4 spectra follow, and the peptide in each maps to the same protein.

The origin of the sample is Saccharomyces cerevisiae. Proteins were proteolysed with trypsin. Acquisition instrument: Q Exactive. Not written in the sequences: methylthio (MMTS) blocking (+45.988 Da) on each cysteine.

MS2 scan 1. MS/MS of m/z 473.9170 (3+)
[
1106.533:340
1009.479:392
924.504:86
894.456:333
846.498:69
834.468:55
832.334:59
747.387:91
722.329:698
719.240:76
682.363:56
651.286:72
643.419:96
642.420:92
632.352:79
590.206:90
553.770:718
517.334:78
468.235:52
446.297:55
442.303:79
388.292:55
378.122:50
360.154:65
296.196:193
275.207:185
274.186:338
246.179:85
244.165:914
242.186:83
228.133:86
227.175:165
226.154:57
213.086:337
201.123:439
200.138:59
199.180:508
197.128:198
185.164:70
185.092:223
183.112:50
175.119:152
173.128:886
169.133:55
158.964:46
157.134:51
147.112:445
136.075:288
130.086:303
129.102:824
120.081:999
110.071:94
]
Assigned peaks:
m/z 147.11: y1
m/z 275.21: y2
m/z 388.29: y3
m/z 517.33: y4
m/z 747.39: y6
m/z 894.46: y7
m/z 1009.48: y8
m/z 1106.53: y9
m/z 553.77: y9++
m/z 201.12: b2
m/z 129.10: y1-H2O
m/z 130.09: y1-NH3
m/z 183.11: b2-H2O
m/z 296.20: b3-H2O
m/z 173.13: a2
m/z 185.09: int. PD-CO
m/z 213.09: int. PD
m/z 242.19: int. LK
m/z 360.15: int. PDF
m/z 590.21: int. PDFDD
m/z 120.08: imm F
Match: ISLPDFDDELKK (99%)

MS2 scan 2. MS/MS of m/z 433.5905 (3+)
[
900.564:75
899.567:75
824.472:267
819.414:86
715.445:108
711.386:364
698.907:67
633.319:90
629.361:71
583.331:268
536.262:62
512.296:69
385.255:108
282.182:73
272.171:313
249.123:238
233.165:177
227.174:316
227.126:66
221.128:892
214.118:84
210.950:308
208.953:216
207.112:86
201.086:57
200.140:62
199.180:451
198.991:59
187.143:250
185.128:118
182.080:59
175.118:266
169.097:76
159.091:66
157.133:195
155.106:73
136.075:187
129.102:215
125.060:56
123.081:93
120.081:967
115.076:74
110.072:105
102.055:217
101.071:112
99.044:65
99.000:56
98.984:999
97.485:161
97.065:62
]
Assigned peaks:
m/z 175.12: y1
m/z 512.30: y4
m/z 583.33: y5
m/z 711.39: y6
m/z 824.47: y7
m/z 249.12: b2
m/z 221.13: a2
m/z 101.07: imm Q
m/z 110.07: imm H
m/z 120.08: imm F
Match: TFLLLQAHLSR (99%)

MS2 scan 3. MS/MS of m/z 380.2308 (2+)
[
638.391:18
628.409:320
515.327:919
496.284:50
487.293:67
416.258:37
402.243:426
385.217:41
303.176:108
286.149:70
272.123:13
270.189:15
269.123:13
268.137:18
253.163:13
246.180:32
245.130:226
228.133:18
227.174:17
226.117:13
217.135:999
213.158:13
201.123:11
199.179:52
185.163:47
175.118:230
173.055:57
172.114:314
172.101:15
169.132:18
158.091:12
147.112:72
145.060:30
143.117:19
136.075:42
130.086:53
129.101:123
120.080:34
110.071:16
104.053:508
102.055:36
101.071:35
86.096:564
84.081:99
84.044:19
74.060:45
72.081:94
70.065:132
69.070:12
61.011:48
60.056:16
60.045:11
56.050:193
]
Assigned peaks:
m/z 175.12: y1
m/z 416.26: y4
m/z 515.33: y5
m/z 628.41: y6
m/z 245.13: b2
m/z 158.09: y1-NH3
m/z 217.14: a2
m/z 185.16: int. IV-CO
m/z 213.16: int. IV
m/z 72.08: imm V
m/z 86.10: imm L/I
m/z 104.05: imm M
Match: MIVVAAR (90%)

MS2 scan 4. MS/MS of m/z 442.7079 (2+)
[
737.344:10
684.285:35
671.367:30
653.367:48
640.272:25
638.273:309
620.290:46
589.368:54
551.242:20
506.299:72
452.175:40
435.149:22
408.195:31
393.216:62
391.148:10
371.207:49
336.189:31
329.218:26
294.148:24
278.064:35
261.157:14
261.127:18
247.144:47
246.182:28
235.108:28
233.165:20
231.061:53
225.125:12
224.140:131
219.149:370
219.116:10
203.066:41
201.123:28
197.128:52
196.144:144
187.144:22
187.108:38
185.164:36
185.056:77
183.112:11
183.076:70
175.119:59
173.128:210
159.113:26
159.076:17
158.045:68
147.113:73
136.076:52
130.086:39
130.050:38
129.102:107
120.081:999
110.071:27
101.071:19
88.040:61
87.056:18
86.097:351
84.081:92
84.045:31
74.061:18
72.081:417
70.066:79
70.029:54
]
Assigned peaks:
m/z 175.12: y1
m/z 452.18: y3
m/z 551.24: y4
m/z 638.27: y5
m/z 737.34: y6
m/z 247.14: b2
m/z 435.15: y3-NH3
m/z 219.15: a2
m/z 159.11: int. VS-CO
m/z 187.11: int. VS
m/z 278.06: int. CQ
m/z 72.08: imm V
m/z 84.05: imm Q-NH3
m/z 101.07: imm Q
m/z 120.08: imm F
Match: FVSVCQR (98%)

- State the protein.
  RQC trigger complex helicase SLH1 (SLH1, P53327).